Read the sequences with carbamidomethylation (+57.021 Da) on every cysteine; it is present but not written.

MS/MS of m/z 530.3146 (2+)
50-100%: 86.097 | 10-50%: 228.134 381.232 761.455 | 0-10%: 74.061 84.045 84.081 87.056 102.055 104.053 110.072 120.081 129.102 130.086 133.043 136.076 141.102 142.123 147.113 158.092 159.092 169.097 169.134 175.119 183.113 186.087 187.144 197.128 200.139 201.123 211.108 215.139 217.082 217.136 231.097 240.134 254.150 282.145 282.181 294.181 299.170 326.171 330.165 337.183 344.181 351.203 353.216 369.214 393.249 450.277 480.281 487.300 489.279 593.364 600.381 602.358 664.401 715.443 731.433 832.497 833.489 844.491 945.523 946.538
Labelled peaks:
y1 +K 147.11
y2 +F 294.18
y3 +V 393.25
y4 +S 480.28
y5 +I 593.36
y6 +A 664.40
y7 +P 761.46
y7 2+ 381.23
y8 +A 832.50
y9 +N 946.54
b2 +IN 228.13
b3 +A 299.17
y1-H2O 129.10
y1-NH3 130.09
b2-NH3 211.11
b3-NH3 282.15
a2 200.14
int(AP-CO) 141.10
int(NA-CO) 158.09
int(AP) 169.10
int(IS-H2O) 183.11
int(NA) 186.09
int(IS) 201.12
int(APA) 240.13
int(PAI) 282.18
int(APAI) 353.22
int(PAIS) 369.21
Imm-K-NH3 84.08
Imm-L/I 86.10
Imm-N 87.06
Imm-F 120.08
Sequence: INAPAISVFK 99%
Mods: none
Chemical formula: C50H82N12O13
Calculated monoisotopic mass: 1058.6124 Da
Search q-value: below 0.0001
Observed mass: 1058.615 Da
Order not fixed by the main ion series: none

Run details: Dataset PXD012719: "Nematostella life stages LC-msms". Biological source: Nematostella vectensis. Enzymatic digestion was performed using trypsin. Fragmentation was carried out by HCD, with Q Exactive as the instrument.